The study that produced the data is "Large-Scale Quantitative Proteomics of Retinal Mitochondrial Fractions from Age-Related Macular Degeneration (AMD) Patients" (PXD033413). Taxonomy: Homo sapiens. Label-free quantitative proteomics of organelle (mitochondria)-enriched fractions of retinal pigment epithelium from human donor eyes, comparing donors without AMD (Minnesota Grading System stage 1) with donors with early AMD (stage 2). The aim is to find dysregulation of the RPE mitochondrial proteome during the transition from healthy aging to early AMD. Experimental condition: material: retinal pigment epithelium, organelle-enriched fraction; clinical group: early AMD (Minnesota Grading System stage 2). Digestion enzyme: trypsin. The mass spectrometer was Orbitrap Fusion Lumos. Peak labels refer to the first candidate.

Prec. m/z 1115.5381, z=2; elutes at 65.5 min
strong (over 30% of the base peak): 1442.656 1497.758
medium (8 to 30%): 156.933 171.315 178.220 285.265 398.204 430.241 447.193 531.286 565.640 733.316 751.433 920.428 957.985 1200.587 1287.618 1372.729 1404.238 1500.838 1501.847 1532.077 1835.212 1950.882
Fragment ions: 1497.758: y14, 430.241: y4, 531.286: y5, 733.316: b7, 957.985: y18²⁺, 1287.618: y12, 1200.587: y11, 447.193: b4
Rank 1: DSLMSQAPISNQQAEVTPTGR, fairly confident, 90%
Intensity explained: 46%; Bonds covered: 7 of 20; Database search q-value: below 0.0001; Source protein: Myomegalin (PDE4DIP, Q5VU43); Residues: 688-708; Species: Homo sapiens; Precursor neutral mass: 2229.062 Da